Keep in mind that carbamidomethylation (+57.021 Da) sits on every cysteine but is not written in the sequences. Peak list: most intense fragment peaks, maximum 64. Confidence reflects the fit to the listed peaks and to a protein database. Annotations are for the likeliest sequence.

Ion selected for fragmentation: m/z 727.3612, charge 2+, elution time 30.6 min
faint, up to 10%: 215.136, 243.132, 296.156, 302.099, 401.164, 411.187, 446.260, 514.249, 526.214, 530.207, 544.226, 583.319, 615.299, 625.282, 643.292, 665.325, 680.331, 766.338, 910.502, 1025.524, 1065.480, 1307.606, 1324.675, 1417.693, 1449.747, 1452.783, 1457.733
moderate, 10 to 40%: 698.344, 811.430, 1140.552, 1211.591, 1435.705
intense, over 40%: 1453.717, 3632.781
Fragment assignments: 215.136 is a2, 243.132 is b2, 302.099 is internal-ADD, 401.164 is internal-ADDV, 411.187 is b4-18, 446.260 is y4, 526.214 is b5-18, 544.226 is b5, 583.319 is y5, 615.299 is a6, 625.282 is b6-18, 643.292 is b6, 680.331 is y6-18, 698.344 is y6, 811.430 is y7, 910.502 is y8, 1025.524 is y9, 1140.552 is y10, 1211.591 is y11, 1307.606 is b12, 1324.675 is y12, 1453.717 is prec
Best candidate: EIADDVIDHEGLK (0.99)
Molecular formula: C62H100N16O24
Theoretical neutral mass: 1452.7096 Da
Precursor mass error: -1.2 ppm
Explained intensity: 70%
Backbone bonds with an ion: 10 of 12
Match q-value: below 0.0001
From protein: DNA-directed RNA polymerase subunit omega (rpoZ, B8H618)
Location: 52-64
Observed mass: 1452.708 Da
Order not fixed by the main ion series: E10-L12

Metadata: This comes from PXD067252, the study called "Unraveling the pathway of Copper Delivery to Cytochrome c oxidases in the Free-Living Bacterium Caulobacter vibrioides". The origin of the sample is Caulobacter vibrioides NA1000. Sample conditions: strain: NA1000; material: whole cells. The proteins underwent trypsin digestion. For these measurements the instrument was timsTOF Pro.